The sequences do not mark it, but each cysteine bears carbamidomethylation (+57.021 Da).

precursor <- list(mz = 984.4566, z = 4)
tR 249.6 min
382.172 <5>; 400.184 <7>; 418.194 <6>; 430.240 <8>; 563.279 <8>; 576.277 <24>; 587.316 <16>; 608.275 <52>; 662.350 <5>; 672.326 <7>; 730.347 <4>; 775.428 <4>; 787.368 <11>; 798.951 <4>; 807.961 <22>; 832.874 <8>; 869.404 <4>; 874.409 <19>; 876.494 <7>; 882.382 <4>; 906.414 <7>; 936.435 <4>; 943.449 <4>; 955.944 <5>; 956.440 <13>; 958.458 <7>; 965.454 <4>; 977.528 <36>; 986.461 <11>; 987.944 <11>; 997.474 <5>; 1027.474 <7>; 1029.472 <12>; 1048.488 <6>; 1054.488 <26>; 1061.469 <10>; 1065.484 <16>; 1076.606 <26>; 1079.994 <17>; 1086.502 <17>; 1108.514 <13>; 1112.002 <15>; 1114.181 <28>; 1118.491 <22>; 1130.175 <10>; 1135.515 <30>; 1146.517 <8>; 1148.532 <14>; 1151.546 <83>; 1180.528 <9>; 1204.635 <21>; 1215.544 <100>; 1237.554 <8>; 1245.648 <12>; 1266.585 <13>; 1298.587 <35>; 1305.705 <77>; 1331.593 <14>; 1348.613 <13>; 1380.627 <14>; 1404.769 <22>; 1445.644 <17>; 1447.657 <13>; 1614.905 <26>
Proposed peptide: TSTGAIFNNAAQVWNHTFYFSSM[+15.9949]KPPM[+15.9949]SGGGGEPTGR (prob. 99%)
Mods: oxidation on M23 and oxidation on M27
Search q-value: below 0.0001
Protein match: Superoxide dismutase (BN1205_101410, A0A0F7V5R2)
Organism: Toxoplasma gondii
Measured neutral mass: 3933.797 Da
Order not fixed by the main ion series: T1-A5, Q12-W14, Y19-F20, S21-M23, P26-M27, G30-E33, P34-R37
Peak assignments:
m/z 430.240: y4+
m/z 730.347: y8+
m/z 787.368: y9+ +G
m/z 874.409: y10+ +S
m/z 1118.491: y12+ +PM[+15.9949]
m/z 1215.544: y13+ +P
m/z 608.275: y13++
m/z 672.326: y14++ +K
m/z 832.874: y17++ +SSM[+15.9949]
m/z 987.944: y19++ +YF
m/z 1061.469: y20++ +F
m/z 1112.002: y21++ +T
m/z 1180.528: y22++ +H
m/z 1237.554: y23++ +N
m/z 1086.502: y30+++
m/z 1135.515: y31+++ +F
m/z 418.194: b5+
m/z 906.414: b9+
m/z 1048.488: b11+ +AA
m/z 1054.488: y12-CH4SO+
m/z 1151.546: y13-CH4SO+
m/z 576.277: y13-CH4SO++
m/z 955.944: y19-CH4SO++
m/z 1029.472: y20-CH4SO++
m/z 1079.994: y21-CH4SO++
m/z 1148.532: y22-CH4SO++
m/z 400.184: b5-H2O+

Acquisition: Species listed for the study: Homo sapiens and Toxoplasma gondii RH. Sample conditions: strain: RH AP2XII-1 mAID / AP2XI-2 mAID; material: infected human foreskin fibroblast cells; genotype: AP2XII-1 and AP2XI-2 conditional double knockdown (auxin-inducible degron); treatment: indole-3-acetic acid (AP2 depletion); time: 48 h; medium: DMEM with 10% fetal bovine serum. Proteins were digested with trypsin. Acquisition instrument: Q Exactive HF.